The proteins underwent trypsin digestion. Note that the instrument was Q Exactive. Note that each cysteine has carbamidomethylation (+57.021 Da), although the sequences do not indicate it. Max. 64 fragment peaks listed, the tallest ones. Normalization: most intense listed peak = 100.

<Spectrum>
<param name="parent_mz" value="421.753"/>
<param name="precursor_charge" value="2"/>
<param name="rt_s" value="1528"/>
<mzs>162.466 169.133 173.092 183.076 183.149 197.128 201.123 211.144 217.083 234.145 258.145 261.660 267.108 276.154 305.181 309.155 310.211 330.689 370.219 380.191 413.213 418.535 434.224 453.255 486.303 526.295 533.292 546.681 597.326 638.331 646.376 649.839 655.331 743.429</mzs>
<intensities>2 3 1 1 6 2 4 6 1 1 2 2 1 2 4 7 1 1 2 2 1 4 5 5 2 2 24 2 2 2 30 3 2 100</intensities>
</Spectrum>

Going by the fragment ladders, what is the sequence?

The uncharged mass of the precursor at m/z 421.753 (2+) is 841.491 Da.

y-ion series, C-terminus onward, starting at 19.018 (water plus a proton):
y2 234.145: +215.127 = a mass that would fit K + S
y3 305.181: +71.036 = A
y4 434.224: +129.043 = E
y5 533.292: +99.068 = V
y6 646.376: +113.084 = L/I
y7 743.429: +97.053 = P
Taking the last y ion from MH+ leaves 99.07 = V

The b series is read from the N-terminus and starts from a proton (1.007):
b2 197.128: +196.121 = a mass that would fit P + V
b3 310.211: +113.083 = L/I

These singly charged ions give only part of the sequence: VPLVEA{215.127}. L is written for L/I.

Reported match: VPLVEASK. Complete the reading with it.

SK weighs 215.127, for the gap of 215.127.
Total: 841.491 Da calculated, 841.491 Da from the precursor.

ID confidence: confident
Fragment matches:
234.145,y2
305.181,y3
434.224,y4
533.292,y5
646.376,y6
743.429,y7
197.128,b2
310.211,b3
258.145,y5-H2O^2
169.133,a2
183.149,internal-PL-CO
211.144,internal-PL
597.326,internal-PLVEAS